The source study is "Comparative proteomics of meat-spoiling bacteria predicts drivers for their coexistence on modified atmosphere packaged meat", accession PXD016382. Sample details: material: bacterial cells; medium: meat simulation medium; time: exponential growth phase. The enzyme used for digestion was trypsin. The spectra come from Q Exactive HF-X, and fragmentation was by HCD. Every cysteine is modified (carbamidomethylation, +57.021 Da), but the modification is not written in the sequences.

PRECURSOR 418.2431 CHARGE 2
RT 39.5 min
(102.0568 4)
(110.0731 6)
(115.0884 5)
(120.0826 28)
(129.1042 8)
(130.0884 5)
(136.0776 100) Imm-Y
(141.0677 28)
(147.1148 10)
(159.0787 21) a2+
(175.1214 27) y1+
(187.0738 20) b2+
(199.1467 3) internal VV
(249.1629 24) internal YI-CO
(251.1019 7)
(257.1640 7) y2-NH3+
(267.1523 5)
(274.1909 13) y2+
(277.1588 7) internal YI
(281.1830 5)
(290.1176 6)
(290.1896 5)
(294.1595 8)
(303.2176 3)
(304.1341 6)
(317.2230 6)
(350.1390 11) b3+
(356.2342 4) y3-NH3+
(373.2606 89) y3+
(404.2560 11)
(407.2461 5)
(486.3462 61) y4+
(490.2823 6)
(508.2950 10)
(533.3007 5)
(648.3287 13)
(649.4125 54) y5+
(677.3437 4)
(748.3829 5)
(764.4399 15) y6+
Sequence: ADYIVVR
Confidence: 0.99
Other contenders: nothing close
PTMs: none
Elemental formula: C38H62N10O11
Precursor error: +14.0 ppm
Bonds covered: 6 of 6
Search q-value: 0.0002
Source protein: Peptide deformylase (def, A0AAW9JU44)
Taxon: Carnobacterium maltaromaticum
Observed mass: 834.472 Da
Order not fixed by the main ion series: none
Apparently also in the isolation window: GVHLTVDESGLK [z=3] - 147.1148: y1+, 294.1595: b3+, 317.2230: y3+, 404.2560: y4+, 407.2461: b4+, 508.2950: b5+, 533.3007: y5+, 648.3287: y6+